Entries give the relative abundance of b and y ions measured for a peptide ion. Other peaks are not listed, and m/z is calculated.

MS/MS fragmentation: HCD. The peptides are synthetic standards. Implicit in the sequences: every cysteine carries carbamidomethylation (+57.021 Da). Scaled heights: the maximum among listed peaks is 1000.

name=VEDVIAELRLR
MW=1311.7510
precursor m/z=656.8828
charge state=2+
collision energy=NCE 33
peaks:
mass=175.119, height=310 y1
mass=229.118, height=210 b2
mass=288.203, height=70 y2
mass=344.145, height=570 b3
mass=379.238, height=40 y6^2+
mass=435.780, height=100 y7^2+
mass=443.214, height=210 b4
mass=444.304, height=30 y3
mass=485.314, height=1000 y8^2+
mass=542.827, height=590 y9^2+
mass=556.298, height=50 b5
mass=557.388, height=200 y4
mass=607.349, height=220 y10^2+
mass=627.335, height=30 b6
mass=686.431, height=70 y5
mass=756.377, height=20 b7
mass=757.468, height=260 y6
mass=870.552, height=180 y7
mass=969.620, height=30 y8
mass=1025.563, height=120 b9
mass=1084.647, height=100 y9
mass=1138.647, height=110 b10
mass=1213.690, height=10 y10

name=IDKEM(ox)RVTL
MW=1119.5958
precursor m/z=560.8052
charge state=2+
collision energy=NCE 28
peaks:
mass=132.102, height=30 y1
mass=229.118, height=150 b2
mass=233.150, height=140 y2
mass=357.213, height=50 b3
mass=395.200, height=40 b6^2+
mass=444.734, height=130 b7^2+
mass=446.750, height=850 y7^2+
mass=486.256, height=190 b4
mass=488.319, height=60 y4
mass=495.258, height=370 b8^2+
mass=504.263, height=1000 y8^2+
mass=633.291, height=30 b5
mass=635.354, height=200 y5
mass=764.397, height=400 y6
mass=789.392, height=30 b6
mass=888.461, height=110 b7
mass=892.492, height=200 y7
mass=989.508, height=30 b8
mass=1007.519, height=200 y8

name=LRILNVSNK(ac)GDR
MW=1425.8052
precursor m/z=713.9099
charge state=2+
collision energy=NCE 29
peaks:
mass=175.119, height=890 y1
mass=270.192, height=260 b2
mass=347.167, height=30 y3
mass=383.277, height=40 b3
mass=496.361, height=40 b4
mass=517.273, height=60 y4
mass=540.830, height=50 b9^2+
mass=610.404, height=120 b5
mass=631.316, height=70 y5
mass=657.368, height=110 y11^2+
mass=709.472, height=180 b6
mass=718.348, height=390 y6
mass=796.504, height=110 b7
mass=817.416, height=160 y7
mass=910.547, height=140 b8
mass=931.459, height=310 y8
mass=1044.543, height=360 y9
mass=1080.652, height=190 b9
mass=1157.627, height=460 y10
mass=1252.701, height=1000 b11

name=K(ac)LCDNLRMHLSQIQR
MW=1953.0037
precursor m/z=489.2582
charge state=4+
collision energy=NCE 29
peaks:
mass=175.119, height=130 y1
mass=284.197, height=130 b2
mass=303.178, height=190 y2
mass=372.722, height=20 y6^2+
mass=404.199, height=80 b9^3+
mass=416.262, height=370 y3
mass=441.251, height=20 y7^2+
mass=441.894, height=20 b10^3+
mass=444.228, height=50 b3
mass=465.926, height=70 y11^3+
mass=470.904, height=140 b11^3+
mass=471.745, height=130 b7^2+
mass=504.268, height=80 y12^3+
mass=537.265, height=60 b8^2+
mass=544.320, height=440 y4
mass=557.612, height=860 y13^3+
mass=559.254, height=20 b4
mass=584.822, height=80 y9^2+
mass=595.307, height=410 y14^3+
mass=605.795, height=410 b9^2+
mass=631.352, height=1000 y5
mass=641.364, height=70 y10^2+
mass=662.337, height=50 b10^2+
mass=698.385, height=180 y11^2+
mass=705.853, height=60 b11^2+
mass=744.436, height=220 y6
mass=755.899, height=380 y12^2+
mass=769.882, height=20 b12^2+
mass=835.914, height=290 y13^2+
mass=881.495, height=20 y7
mass=942.483, height=20 b7
mass=1073.523, height=130 b8

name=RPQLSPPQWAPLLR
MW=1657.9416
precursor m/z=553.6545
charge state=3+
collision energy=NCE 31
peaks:
mass=175.119, height=90 y1
mass=249.674, height=170 y4^2+
mass=254.161, height=50 b2
mass=285.192, height=20 y5^2+
mass=288.203, height=30 y2
mass=291.672, height=80 b5^2+
mass=340.198, height=190 b6^2+
mass=382.220, height=40 b3
mass=388.724, height=50 b7^2+
mass=401.287, height=50 y3
mass=452.754, height=40 b8^2+
mass=490.787, height=50 y8^2+
mass=495.304, height=110 b4
mass=498.340, height=1000 y4
mass=539.314, height=260 y9^2+
mass=545.793, height=80 b9^2+
mass=569.377, height=480 y5
mass=581.312, height=60 b10^2+
mass=582.336, height=860 b5
mass=679.389, height=20 b6
mass=755.456, height=710 y6
mass=883.515, height=110 y7
mass=904.500, height=430 b8
mass=980.568, height=150 y8
mass=1090.579, height=20 b9
mass=1161.616, height=20 b10

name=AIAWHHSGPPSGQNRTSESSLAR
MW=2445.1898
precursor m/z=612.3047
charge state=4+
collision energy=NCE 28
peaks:
mass=175.119, height=40 y1
mass=185.128, height=120 b2
mass=256.166, height=40 b3
mass=402.201, height=20 b7^2+
mass=430.712, height=80 b8^2+
mass=479.238, height=40 b9^2+
mass=529.601, height=120 y15^3+
mass=623.305, height=100 y18^3+
mass=653.329, height=40 y12^2+
mass=668.991, height=220 y19^3+
mass=696.845, height=80 y13^2+
mass=716.363, height=20 b6
mass=731.018, height=200 y20^3+
mass=745.371, height=320 y14^2+
mass=754.697, height=1000 y21^3+
mass=792.391, height=60 y22^3+
mass=793.898, height=80 y15^2+
mass=803.395, height=40 b7
mass=822.408, height=60 y16^2+
mass=860.416, height=40 b8
mass=865.924, height=120 y17^2+
mass=934.454, height=120 y18^2+

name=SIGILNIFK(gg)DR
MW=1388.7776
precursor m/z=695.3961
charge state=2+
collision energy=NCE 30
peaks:
mass=175.119, height=80 y1
mass=201.123, height=170 b2
mass=258.145, height=530 b3
mass=290.146, height=90 y2
mass=371.229, height=220 b4
mass=484.313, height=60 b5
mass=510.285, height=80 y7^2+
mass=532.284, height=150 y3
mass=595.338, height=80 y9^2+
mass=598.356, height=30 b6
mass=679.352, height=640 y4
mass=711.440, height=50 b7
mass=792.436, height=280 y5
mass=906.479, height=850 y6
mass=1019.563, height=1000 y7
mass=1132.647, height=50 y8
mass=1189.669, height=390 y9

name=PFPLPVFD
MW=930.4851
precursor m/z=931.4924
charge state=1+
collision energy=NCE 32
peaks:
mass=245.128, height=930 b2
mass=281.113, height=330 y2
mass=342.181, height=690 b3
mass=455.265, height=270 b4
mass=477.234, height=1000 y4
mass=552.318, height=90 b5
mass=590.318, height=120 y5
mass=687.371, height=150 y6

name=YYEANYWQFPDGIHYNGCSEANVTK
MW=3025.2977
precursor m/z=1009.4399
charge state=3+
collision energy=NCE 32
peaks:
mass=147.113, height=200 y1
mass=248.160, height=690 y2
mass=327.134, height=1000 b2
mass=347.229, height=220 y3
mass=456.177, height=500 b3
mass=461.272, height=240 y4
mass=527.214, height=160 b4
mass=532.309, height=260 y5
mass=641.257, height=220 b5
mass=661.352, height=60 y6
mass=690.304, height=340 y12^2+
mass=746.846, height=30 y13^2+
mass=748.384, height=100 y7
mass=775.357, height=250 y14^2+
mass=804.320, height=190 b6
mass=832.870, height=40 y15^2+
mass=881.397, height=690 y16^2+
mass=908.414, height=70 y8
mass=954.931, height=390 y17^2+
mass=965.436, height=230 y9
mass=990.399, height=60 b7
mass=1018.960, height=30 y18^2+
mass=1079.479, height=400 y10
mass=1112.000, height=180 y19^2+
mass=1118.458, height=60 b8
mass=1193.531, height=60 y20^2+
mass=1242.542, height=400 y11
mass=1362.579, height=50 b10
mass=1379.601, height=360 y12
mass=1549.706, height=130 y14
mass=1664.733, height=50 y15
mass=1761.786, height=260 y16
mass=1908.854, height=50 y17

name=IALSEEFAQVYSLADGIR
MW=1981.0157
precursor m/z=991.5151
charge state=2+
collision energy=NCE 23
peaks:
mass=175.119, height=210 y1
mass=185.128, height=70 b2
mass=288.203, height=20 y2
mass=298.213, height=60 b3
mass=345.224, height=200 y3
mass=385.245, height=60 b4
mass=460.251, height=290 y4
mass=514.287, height=80 b5
mass=531.289, height=430 y5
mass=643.330, height=200 b6
mass=644.373, height=210 y6
mass=731.405, height=560 y7
mass=790.398, height=210 b7
mass=799.396, height=20 y14^2+
mass=842.912, height=90 y15^2+
mass=861.435, height=260 b8
mass=894.468, height=1000 y8
mass=899.455, height=200 y16^2+
mass=934.973, height=40 y17^2+
mass=989.494, height=310 b9
mass=993.536, height=500 y9
mass=1088.562, height=550 b10
mass=1121.595, height=500 y10
mass=1192.632, height=380 y11
mass=1251.626, height=210 b11
mass=1338.658, height=70 b12
mass=1339.700, height=290 y12
mass=1451.742, height=50 b13
mass=1468.743, height=130 y13
mass=1522.779, height=50 b14
mass=1597.786, height=30 y14
mass=1637.806, height=20 b15
mass=1684.818, height=30 y15
mass=1807.911, height=10 b17